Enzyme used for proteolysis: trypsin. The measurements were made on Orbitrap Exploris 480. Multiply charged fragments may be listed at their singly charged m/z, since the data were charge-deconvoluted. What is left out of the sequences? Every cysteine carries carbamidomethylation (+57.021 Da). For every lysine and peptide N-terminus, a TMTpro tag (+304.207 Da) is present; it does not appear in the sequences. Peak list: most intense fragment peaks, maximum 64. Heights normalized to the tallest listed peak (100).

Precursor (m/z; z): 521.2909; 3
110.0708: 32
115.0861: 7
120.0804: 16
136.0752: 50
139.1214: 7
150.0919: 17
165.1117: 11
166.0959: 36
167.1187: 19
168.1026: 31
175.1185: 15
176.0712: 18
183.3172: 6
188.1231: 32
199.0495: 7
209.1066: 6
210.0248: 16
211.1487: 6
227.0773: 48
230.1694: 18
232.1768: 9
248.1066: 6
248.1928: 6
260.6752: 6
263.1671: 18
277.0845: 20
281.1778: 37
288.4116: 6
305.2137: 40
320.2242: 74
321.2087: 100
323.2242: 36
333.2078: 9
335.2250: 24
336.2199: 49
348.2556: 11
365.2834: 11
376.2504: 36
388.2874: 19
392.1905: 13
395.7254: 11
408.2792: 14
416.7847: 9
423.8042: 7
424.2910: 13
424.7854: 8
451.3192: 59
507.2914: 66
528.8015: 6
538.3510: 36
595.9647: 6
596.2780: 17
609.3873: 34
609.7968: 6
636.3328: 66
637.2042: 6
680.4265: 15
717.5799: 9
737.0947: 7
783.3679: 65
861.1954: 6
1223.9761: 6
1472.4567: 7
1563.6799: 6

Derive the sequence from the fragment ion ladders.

Taking the precursor at m/z 521.2909 with its charge of 3+, we get a neutral mass of 1560.851 Da.

y ladder (C-terminus first), start = water + proton (19.018):
y1 451.3192: +432.3014 = K(+304.21)
y2 538.3510: +87.0318 = S
y3 609.3873: +71.0363 = A
y4 680.4265: +71.0392 = A
Difference between MH+ and the last y ion: 881.43 = an unassigned stretch

From a start of one proton (1.007), the b ions read from the N-terminal end:
b1 376.2504: +375.2431 = A with the terminal +304.21
b2 507.2914: +131.0410 = M
b3 636.3328: +129.0414 = E
b4 783.3679: +147.0351 = M(+15.99)

Given the precursor mass, the b ion at 783.3679 and the y ion at 680.4265 break bonds that are 99.07 apart: V

The assignment is AMEM[Oxidation]VAASK, and calculation gives its mass as 1560.850 Da.

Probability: 99%
Fragment matches: 451.32 -> y1, 538.35 -> y2, 609.39 -> y3, 680.43 -> y4, 376.25 -> b1, 507.29 -> b2, 636.33 -> b3, 783.37 -> b4, 260.68 -> y2-H2O(2+), 348.26 -> a1, 305.21 -> tag ion